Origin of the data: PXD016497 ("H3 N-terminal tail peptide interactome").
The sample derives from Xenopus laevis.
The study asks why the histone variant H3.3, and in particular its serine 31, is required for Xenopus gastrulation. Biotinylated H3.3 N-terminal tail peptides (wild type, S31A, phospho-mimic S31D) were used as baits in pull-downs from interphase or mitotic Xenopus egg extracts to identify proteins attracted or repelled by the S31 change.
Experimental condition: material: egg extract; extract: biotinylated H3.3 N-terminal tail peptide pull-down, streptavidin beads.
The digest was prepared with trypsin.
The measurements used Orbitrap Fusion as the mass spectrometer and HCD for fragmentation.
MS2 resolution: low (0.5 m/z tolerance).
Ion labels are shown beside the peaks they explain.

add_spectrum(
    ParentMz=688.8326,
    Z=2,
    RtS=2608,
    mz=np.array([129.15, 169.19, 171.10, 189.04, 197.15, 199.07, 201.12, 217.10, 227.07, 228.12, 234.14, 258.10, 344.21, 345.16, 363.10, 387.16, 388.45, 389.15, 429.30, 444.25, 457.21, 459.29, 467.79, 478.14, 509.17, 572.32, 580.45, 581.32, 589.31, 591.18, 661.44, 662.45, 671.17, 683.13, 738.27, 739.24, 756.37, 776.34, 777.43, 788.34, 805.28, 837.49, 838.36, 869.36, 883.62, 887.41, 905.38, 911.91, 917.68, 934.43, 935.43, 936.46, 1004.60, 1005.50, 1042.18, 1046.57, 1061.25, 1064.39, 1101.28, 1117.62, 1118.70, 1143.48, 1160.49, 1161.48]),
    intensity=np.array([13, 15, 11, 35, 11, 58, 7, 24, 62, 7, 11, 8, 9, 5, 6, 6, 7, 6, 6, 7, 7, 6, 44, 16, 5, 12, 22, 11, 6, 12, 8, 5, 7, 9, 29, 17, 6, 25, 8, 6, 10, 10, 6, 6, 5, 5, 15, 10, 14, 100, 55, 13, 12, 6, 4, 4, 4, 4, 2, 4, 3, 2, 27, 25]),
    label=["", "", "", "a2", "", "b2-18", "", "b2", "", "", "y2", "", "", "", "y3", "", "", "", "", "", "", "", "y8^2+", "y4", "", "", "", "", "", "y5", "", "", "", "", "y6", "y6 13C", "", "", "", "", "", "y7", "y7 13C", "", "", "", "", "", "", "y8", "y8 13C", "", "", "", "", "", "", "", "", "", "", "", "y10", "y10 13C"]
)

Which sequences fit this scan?
SEPEPVFIDESK [99%]

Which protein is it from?
Signal transducing adaptor molecule 2 S homeolog (stam2.S, Q7ZYI7), residues 278 to 289; the same sequence is also encoded elsewhere (other genes: 1).